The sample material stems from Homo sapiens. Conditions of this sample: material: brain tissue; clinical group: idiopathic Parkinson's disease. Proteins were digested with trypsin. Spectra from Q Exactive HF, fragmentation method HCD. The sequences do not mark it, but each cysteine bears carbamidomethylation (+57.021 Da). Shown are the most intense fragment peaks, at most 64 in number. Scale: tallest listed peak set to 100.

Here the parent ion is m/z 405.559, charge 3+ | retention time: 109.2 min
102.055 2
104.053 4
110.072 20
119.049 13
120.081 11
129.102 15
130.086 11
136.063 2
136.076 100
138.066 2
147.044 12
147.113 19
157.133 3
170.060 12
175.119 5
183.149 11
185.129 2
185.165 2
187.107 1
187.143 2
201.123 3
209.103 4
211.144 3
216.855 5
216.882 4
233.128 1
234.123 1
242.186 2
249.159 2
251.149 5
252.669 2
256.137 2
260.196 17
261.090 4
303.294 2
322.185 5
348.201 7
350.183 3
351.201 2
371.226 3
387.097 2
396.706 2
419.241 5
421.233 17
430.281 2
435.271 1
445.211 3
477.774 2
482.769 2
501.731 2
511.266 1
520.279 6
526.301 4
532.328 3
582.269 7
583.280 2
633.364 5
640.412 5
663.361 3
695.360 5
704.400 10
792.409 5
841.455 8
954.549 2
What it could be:
- YPLHAIMEIK (0.99)
Molecular formula: C57H91N13O14S
Calculated monoisotopic mass: 1213.6529 Da
Share of listed intensity explained: 72%
Cleavages seen: 8 of 9
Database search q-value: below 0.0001
Source protein: Wolframin (WFS1, O76024)
Position in protein: 291-300
Protein's organism: Homo sapiens
Observed mass: 1213.655 Da
Explained peaks:
136.08  Y immonium
110.07  H immonium
147.11  y1
260.20  y2
421.23  y7^2
129.10  y1-H2O
183.15  int PL-CO
130.09  y1-NH3
704.40  y6
841.46  y7
348.20  b6^2
520.28  y4
251.15  int LH
633.36  y5
419.24  int PLHA
322.19  int LHA
526.30  y9^2
209.10  int HA
104.05  M immonium
261.09  int ME
371.23  y3-H2O
211.14  int PL
663.36  int PLHAIM
445.21  int AIME
157.13  int AI-CO
102.06  E immonium
954.55  y8
242.19  y2-H2O
185.13  int AI
477.77  y8^2
351.20  y9^3
256.14  b4^2
435.27  int LHAI
511.27  b4
233.13  a2